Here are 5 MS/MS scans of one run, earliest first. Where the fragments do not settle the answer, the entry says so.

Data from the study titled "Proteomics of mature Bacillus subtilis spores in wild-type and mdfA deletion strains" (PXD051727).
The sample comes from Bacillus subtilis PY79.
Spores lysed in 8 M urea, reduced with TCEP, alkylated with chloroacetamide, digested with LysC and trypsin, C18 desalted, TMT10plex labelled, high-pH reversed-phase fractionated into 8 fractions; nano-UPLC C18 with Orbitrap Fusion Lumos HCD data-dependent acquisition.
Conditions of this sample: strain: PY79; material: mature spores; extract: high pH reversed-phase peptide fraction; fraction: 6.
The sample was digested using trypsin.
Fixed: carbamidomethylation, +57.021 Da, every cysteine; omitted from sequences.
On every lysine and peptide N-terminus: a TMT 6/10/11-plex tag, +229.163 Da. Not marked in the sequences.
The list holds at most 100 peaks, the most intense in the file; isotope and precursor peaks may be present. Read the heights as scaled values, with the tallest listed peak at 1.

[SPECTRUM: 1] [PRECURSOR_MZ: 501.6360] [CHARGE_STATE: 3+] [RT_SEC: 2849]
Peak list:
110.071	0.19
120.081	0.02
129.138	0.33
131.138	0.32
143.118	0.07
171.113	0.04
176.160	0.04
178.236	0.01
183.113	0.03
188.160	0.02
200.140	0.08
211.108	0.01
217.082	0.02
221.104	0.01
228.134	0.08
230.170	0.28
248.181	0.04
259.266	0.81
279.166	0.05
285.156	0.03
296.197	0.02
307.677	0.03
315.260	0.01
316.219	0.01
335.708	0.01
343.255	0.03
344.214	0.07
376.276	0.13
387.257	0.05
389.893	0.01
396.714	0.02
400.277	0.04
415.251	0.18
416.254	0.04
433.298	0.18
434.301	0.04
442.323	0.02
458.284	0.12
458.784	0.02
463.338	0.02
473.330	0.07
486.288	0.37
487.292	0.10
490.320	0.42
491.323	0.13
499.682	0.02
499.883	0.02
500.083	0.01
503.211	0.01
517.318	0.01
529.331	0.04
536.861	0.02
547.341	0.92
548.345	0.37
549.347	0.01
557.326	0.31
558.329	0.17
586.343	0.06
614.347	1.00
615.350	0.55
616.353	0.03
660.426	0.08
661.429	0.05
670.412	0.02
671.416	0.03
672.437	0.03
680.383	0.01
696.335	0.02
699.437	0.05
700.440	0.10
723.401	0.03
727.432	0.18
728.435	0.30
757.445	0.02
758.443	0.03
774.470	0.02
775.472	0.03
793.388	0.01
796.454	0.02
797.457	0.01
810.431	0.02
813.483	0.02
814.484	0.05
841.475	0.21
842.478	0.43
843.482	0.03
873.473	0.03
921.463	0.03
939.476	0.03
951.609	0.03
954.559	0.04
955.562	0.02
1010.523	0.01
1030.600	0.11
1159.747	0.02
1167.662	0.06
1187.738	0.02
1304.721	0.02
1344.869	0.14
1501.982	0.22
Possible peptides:
  NAAAGLNLGGGK selected as M+2, probability 99%
Molecular formula: C59[13C]8H115N17[15N]2O19
Backbone bonds with an ion: 11 of 11
Source protein: Leucine dehydrogenase (yqiT, P54531)
Fragment matches:
b5: 614.347
y4: 547.341
b5 isotope: 615.350
b7 isotope: 842.478
y3: 490.320
y4 isotope: 548.345
b3: 486.288
tag reporter: 129.138
tag reporter: 131.138
b4: 557.326
b6 isotope: 728.435
tag ion: 230.170
b7: 841.475
y2: 433.298
b6: 727.432
b2: 415.251
b4 isotope: 558.329
y3 isotope: 491.323
y1: 376.276
a6 isotope: 700.440
b3 isotope: 487.292
int(LN): 228.134
y5: 660.426
int(LN-28): 200.140
b1: 344.214
int(GL-28): 143.118
a7 isotope: 814.484
a6: 699.437
y5 isotope: 661.429
a2: 387.257
int(GL): 171.113
y2 isotope: 434.301
b8: 954.559
b2 isotope: 416.254
y4-18: 529.331
y6-17 isotope: 758.443
y6 isotope: 775.472
b7 2nd isotope: 843.482
int(GLN): 285.156
b5 2nd isotope: 616.353
b8 isotope: 955.562
a7: 813.483
y6-17: 757.445
y6: 774.470
y4 2nd isotope: 549.347
a1: 316.219

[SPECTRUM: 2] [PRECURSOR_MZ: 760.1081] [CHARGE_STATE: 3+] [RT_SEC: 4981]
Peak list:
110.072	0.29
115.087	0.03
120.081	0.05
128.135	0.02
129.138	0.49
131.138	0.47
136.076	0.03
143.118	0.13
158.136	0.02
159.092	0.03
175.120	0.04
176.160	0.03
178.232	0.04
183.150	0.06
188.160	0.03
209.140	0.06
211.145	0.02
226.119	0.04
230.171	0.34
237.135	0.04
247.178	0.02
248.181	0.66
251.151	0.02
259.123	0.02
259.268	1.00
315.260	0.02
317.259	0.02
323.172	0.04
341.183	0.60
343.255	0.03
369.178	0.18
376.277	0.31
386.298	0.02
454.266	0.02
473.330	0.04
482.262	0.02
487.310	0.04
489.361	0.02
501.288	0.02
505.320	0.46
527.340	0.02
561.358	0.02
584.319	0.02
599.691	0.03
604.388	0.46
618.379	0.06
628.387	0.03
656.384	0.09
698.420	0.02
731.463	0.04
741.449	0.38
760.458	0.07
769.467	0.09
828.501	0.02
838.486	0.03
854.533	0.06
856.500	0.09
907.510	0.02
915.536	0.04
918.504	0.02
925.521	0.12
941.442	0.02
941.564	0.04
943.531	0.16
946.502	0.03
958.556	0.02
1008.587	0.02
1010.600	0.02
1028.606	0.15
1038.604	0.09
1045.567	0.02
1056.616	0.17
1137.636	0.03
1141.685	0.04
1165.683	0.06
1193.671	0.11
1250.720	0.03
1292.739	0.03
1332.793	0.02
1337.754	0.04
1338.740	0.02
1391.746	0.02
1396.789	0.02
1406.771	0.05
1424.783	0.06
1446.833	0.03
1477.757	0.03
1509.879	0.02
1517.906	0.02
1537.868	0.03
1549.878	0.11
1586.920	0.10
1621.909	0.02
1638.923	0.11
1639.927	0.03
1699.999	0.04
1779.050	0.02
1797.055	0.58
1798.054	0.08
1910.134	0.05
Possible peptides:
  Q(-nh3)SGIIPISELSSLHVEK, probability 70%
Fragment matches:
tag reporter: 129.138
tag reporter: 131.138
y3: 604.388
y2: 505.320
y4: 741.449
tag ion: 230.171
y1: 376.277
imm. H: 110.072
y7: 1028.606
y12-18: 1549.878
b12: 1424.783
y5: 854.533
b12-18: 1406.771
y6: 941.564
y8: 1141.685
y2-18: 487.310
b11: 1337.754
b10: 1250.720
b13: 1537.868
b9: 1137.636
a12: 1396.789
a13: 1509.879
b8: 1008.587
tag reporter: 128.135

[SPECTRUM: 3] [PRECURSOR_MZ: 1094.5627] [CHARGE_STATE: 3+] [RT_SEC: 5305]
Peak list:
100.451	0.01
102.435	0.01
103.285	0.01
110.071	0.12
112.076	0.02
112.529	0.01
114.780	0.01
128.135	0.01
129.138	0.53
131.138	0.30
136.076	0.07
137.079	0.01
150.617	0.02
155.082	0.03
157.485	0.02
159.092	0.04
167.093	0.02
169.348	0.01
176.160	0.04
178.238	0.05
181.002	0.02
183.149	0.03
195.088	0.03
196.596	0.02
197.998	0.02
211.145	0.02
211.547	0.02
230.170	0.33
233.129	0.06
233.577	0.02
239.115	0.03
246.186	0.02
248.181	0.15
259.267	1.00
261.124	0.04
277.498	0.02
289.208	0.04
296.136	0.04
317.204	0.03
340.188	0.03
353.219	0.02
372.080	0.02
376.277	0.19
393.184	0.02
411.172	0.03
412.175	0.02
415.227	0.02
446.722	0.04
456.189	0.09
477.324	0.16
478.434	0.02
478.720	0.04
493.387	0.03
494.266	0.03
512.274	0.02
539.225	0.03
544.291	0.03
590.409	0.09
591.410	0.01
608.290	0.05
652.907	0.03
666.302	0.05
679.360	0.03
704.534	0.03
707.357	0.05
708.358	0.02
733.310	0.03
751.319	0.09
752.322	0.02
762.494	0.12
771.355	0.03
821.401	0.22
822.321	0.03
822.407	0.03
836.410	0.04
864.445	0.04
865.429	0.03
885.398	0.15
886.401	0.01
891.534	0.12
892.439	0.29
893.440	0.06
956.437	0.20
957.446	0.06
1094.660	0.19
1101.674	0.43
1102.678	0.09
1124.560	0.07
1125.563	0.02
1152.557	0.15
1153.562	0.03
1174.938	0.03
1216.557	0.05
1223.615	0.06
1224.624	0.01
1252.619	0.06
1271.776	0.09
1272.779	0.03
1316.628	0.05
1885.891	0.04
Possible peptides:
  SM(ox)SGYNAPYVPGWDTHGLPIETALTK selected as M+2, probability 99%
Molecular formula: C143[13C]8H229N33[15N]2O44S
Backbone bonds with an ion: 13 of 25
Source protein: Isoleucine--tRNA ligase (ileS, Q45477)
Fragment matches:
tag reporter: 129.138
y8: 1101.674
tag ion: 230.170
tag reporter: 131.138
b7-64: 892.439
b6-64: 821.401
b7: 956.437
y1: 376.277
y2: 477.324
b9-64: 1152.557
b6: 885.398
y5: 762.494
imm. H: 110.071
y6: 891.534
y10: 1271.776
y3: 590.409
int(PGWD): 456.189
y8 isotope: 1102.678
imm. Y: 136.076
b7 isotope: 957.446
b7-64 isotope: 893.440
b4: 608.290
b5-64: 707.357
b9: 1216.557
a1: 289.208
int(THG): 296.136
imm. W: 159.092
b5: 771.355
int(PIE): 340.188
b9-64 isotope: 1153.562
b4-64: 544.291
y10 isotope: 1272.779
b6-64 isotope: 822.407
b1: 317.204
int(PIETA): 512.274
b5-64 isotope: 708.358
b6 isotope: 886.401
tag reporter: 128.135
y3 isotope: 591.410
imm. Y isotope: 137.079

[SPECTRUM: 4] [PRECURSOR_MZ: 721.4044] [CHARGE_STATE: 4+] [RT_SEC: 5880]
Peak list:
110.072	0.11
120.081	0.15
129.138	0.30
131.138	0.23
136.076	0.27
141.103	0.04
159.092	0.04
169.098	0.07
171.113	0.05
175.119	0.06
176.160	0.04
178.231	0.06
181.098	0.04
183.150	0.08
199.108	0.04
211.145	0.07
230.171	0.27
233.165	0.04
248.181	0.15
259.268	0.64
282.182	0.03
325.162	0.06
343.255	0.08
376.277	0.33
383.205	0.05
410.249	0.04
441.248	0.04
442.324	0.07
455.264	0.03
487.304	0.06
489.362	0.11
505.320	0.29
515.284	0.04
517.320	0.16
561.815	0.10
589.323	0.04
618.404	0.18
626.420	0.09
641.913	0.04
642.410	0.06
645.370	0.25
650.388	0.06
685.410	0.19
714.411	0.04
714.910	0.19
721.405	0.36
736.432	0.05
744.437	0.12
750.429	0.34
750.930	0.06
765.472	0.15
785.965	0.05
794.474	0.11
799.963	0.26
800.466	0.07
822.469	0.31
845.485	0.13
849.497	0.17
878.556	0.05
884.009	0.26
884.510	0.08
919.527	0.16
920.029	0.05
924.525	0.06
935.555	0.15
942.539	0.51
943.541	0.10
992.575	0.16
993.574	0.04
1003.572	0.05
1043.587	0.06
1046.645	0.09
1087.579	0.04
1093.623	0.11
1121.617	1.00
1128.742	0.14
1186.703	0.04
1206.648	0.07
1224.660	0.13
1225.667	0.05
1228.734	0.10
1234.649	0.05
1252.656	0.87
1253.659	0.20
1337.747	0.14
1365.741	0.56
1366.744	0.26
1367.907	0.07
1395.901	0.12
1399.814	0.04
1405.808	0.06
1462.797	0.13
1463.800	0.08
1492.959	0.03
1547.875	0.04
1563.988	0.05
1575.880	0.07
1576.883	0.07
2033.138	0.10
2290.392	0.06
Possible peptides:
  LLNDHLGEMLPIVYTPTVGTAIQR selected as M+2, probability 99%
Molecular formula: C127[13C]4H215N32[15N]O37S
Backbone bonds with an ion: 18 of 23
Source protein: NAD-dependent malic enzyme 3 (malS, O34389)
Fragment matches:
b8: 1121.617
b9: 1252.656
b10: 1365.741
y9: 942.539
b5: 822.469
tag reporter: 129.138
tag ion: 230.171
imm. Y: 136.076
b10 isotope: 1366.744
y6: 645.370
tag reporter: 131.138
b9 isotope: 1253.659
b4: 685.410
b7: 992.575
b6: 935.555
a10: 1337.747
y8: 845.485
b21-17^2+: 1224.660
b11: 1462.797
y7: 744.437
imm. H: 110.072
a5: 794.474
a8: 1093.623
y9 isotope: 943.541
int(LP-28): 183.150
b11 isotope: 1463.800
b1: 343.255
b12: 1575.880
b12 isotope: 1576.883
int(LP): 211.145
y11: 1206.648
y4: 487.304
y1: 175.119
y9-18: 924.525
y10: 1043.587
int(LG): 171.113
b9-18: 1234.649
int(TP-18): 181.098
int(TP): 199.108
b7 isotope: 993.574
a12: 1547.875

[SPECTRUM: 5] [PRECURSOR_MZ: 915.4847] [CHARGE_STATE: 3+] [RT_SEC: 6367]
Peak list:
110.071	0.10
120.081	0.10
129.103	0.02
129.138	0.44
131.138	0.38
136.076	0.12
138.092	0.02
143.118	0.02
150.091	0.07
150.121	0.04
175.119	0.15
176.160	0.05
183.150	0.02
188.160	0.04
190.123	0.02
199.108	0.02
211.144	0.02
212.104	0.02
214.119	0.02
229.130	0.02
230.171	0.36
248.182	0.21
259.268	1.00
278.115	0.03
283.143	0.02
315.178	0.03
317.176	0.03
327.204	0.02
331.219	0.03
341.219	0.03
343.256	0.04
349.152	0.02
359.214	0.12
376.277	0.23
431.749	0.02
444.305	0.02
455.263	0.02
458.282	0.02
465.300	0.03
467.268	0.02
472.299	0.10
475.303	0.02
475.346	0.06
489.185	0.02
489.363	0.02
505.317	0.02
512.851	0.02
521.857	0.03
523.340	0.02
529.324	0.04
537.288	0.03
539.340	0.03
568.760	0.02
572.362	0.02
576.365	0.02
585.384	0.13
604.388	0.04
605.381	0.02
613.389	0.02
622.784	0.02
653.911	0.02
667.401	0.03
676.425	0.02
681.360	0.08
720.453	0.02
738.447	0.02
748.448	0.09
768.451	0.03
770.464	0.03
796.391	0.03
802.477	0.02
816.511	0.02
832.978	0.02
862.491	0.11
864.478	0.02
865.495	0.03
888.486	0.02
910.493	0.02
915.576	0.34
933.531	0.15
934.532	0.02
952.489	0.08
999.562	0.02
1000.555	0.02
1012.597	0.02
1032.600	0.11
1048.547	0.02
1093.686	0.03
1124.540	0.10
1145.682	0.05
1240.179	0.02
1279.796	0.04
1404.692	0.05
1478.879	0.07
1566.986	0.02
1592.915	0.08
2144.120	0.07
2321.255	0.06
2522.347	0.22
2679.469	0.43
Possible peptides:
  ELLYNAVLIGLTM(ox)DRDTLYER selected as M+1, probability 99%
Molecular formula: C119[13C]4H200N29[15N]O38S
Backbone bonds with an ion: 12 of 20
Source protein: tRNA dimethylallyltransferase (miaA, O31795)
Fragment matches:
tag reporter: 129.138
tag reporter: 131.138
tag ion: 230.171
y1: 175.119
b6: 933.531
b3: 585.384
imm. Y: 136.076
b1: 359.214
b5: 862.491
b7: 1032.600
b2: 472.299
b4: 748.448
y7: 952.489
y5: 681.360
y20-64: 2321.255
b8: 1145.682
a1: 331.219
y6: 796.391
a4: 720.453
b6 isotope: 934.532
a2: 444.305
int(YNA): 349.152